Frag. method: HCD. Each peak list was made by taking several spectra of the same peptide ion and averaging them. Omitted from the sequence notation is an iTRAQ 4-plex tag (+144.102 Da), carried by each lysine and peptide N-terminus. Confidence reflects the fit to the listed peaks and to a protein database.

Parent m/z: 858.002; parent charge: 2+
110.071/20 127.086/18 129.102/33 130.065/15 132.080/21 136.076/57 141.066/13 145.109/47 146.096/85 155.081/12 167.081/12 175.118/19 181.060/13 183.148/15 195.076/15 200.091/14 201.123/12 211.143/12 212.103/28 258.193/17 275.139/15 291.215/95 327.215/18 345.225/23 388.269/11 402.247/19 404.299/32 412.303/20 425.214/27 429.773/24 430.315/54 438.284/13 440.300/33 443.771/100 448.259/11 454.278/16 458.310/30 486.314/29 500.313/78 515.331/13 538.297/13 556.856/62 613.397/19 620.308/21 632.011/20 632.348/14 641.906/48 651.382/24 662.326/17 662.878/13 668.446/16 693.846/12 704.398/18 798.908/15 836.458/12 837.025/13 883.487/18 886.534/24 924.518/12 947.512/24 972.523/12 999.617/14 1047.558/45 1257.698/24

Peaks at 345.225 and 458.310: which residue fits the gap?
Gap: 113.085 | Match: leucine or isoleucine (L/I) | Residue mass: 113.084

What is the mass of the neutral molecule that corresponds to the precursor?
The expression (m/z − 1.00728) × 2 evaluates to 1713.989 Da.

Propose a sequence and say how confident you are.
ISLPLPNFSSLNLR (confidence 99%)

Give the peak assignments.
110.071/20 [unknown] 127.086/18 [unknown] 129.102/33 [unknown] 130.065/15 [unknown] 132.080/21 [unknown] 136.076/57 [unknown] 141.066/13 [unknown] 145.109/47 [intact tag] 146.096/85 [unknown] 155.081/12 [unknown] 167.081/12 [unknown] 175.118/19 [y1] 181.060/13 [unknown] 183.148/15 [unknown] 195.076/15 [unknown] 200.091/14 [unknown] 201.123/12 [unknown] 211.143/12 [unknown] 212.103/28 [unknown] 258.193/17 [b1] 275.139/15 [unknown] 291.215/95 [unknown] 327.215/18 [b2-H2O] 345.225/23 [b2] 388.269/11 [unknown] 402.247/19 [y3] 404.299/32 [unknown] 412.303/20 [unknown] 425.214/27 [unknown] 429.773/24 [unknown] 430.315/54 [a3] 438.284/13 [unknown] 440.300/33 [b3-H2O] 443.771/100 [unknown] 448.259/11 [unknown] 454.278/16 [unknown] 458.310/30 [b3] 486.314/29 [unknown] 500.313/78 [unknown] 515.331/13 [y4] 538.297/13 [unknown] 556.856/62 [unknown] 613.397/19 [unknown] 620.308/21 [unknown] 632.011/20 [unknown] 632.348/14 [unknown] 641.906/48 [unknown] 651.382/24 [unknown] 662.326/17 [unknown] 662.878/13 [unknown] 668.446/16 [b5] 693.846/12 [unknown] 704.398/18 [unknown] 798.908/15 [unknown] 836.458/12 [y7] 837.025/13 [unknown] 883.487/18 [unknown] 886.534/24 [unknown] 924.518/12 [unknown] 947.512/24 [unknown] 972.523/12 [unknown] 999.617/14 [unknown] 1047.558/45 [y9] 1257.698/24 [y11]